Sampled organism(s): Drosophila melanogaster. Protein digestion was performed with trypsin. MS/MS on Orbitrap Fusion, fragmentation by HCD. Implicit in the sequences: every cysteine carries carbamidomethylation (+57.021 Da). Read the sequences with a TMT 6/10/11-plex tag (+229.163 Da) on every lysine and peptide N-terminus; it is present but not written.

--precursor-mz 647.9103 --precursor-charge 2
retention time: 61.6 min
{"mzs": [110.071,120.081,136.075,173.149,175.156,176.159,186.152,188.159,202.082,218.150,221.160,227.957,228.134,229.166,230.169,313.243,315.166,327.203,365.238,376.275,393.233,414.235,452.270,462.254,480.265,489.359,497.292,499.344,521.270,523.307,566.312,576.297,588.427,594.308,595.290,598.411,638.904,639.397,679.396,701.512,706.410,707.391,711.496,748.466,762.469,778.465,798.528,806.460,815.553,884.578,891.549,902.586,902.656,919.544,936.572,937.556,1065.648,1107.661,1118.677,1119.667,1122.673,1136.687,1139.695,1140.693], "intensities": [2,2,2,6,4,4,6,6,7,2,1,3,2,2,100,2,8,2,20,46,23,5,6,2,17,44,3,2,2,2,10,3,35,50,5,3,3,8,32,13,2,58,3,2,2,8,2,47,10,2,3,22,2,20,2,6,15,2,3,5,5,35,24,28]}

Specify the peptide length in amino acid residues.
The peptide has 7 residues.

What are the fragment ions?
[(376.275, "y1"), (489.359, "y2"), (588.427, "y3"), (701.512, "y4"), (815.553, "y5"), (902.586, "y6"), (393.233, "b1"), (480.265, "b2"), (594.308, "b3"), (707.391, "b4"), (806.460, "b5"), (919.544, "b6"), (798.528, "y5-17"), (884.578, "y6-18"), (462.254, "b2-18"), (576.297, "b3-18"), (365.238, "a1"), (452.270, "a2"), (566.312, "a3"), (679.396, "a4"), (778.465, "a5"), (891.549, "a6"), (638.904, "prec-18^2"), (639.397, "prec-17^2"), (202.082, "internal-SN"), (228.134, "internal-NI"), (315.166, "internal-SNI"), (327.203, "internal-NIV"), (414.235, "internal-SNIV"), (136.075, "immonium Y"), (230.169, "tag ion")]

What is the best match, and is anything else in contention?
  YSNIVLK, probability 0.99

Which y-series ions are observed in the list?
y1, y2, y3, y4, y5 and y6.

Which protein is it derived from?
Small ribosomal subunit protein uS13 (RpS18, P41094), residues 40 to 46 (not unique: other genes encoding it, 2).

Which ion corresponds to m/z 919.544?
The identity of the m/z 919.544 peak is b6: the first 6 residues (YSNIVL), charge 1+.

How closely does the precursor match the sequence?
The deviation from the calculated m/z of 647.9104 is -0.1 ppm.